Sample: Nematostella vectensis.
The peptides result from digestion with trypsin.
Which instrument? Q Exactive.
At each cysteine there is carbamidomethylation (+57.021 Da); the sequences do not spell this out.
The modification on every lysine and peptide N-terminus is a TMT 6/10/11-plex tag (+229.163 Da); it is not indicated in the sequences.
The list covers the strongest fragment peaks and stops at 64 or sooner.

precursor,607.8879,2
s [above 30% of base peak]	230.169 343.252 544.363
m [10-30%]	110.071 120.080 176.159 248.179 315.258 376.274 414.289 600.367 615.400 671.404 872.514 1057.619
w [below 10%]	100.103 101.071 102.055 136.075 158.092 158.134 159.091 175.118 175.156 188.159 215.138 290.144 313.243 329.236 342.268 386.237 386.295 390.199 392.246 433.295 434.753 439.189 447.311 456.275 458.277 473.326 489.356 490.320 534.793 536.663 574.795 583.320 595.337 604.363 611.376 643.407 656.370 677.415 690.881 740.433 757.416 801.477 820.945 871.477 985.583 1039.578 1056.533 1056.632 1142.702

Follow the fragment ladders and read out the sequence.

The precursor at m/z 607.8879 with charge 2+ has a neutral mass of 1213.761 Da.

y fragments, read from the C-terminus, starting with one water and one proton (19.018):
y1 376.274: +357.256 = K(+229.16)
y2 447.311: +71.037 = A
y3 544.363: +97.052 = P
y4 615.400: +71.037 = A
y5 801.477: +186.077 = W
y6 872.514: +71.037 = A
Delta mass, final y ion to intact peptide (MH+): 342.25 = L/I with the terminal +229.16

b ladder, read from the N-terminal end, beginning with a proton (1.007):
b1 343.252: +342.245 = L/I with the terminal +229.16
b2 414.289: +71.037 = A
b3 600.367: +186.078 = W
b4 671.404: +71.037 = A
MH+ minus water minus the last b ion: 525.35 = a gap that this step does not resolve

The spectrum is assigned to LAWAPAK, calculated mass 1213.759 Da. These steps cannot tell L from I.

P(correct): 99%
What each peak is: {"159.091": "imm W", "230.169": "tag ion", "315.258": "a1", "343.252": "b1", "376.274": "y1", "386.295": "a2", "414.289": "b2", "447.311": "y2", "544.363": "y3", "600.367": "b3", "615.400": "y4", "643.407": "a4", "671.404": "b4", "801.477": "y5", "872.514": "y6"}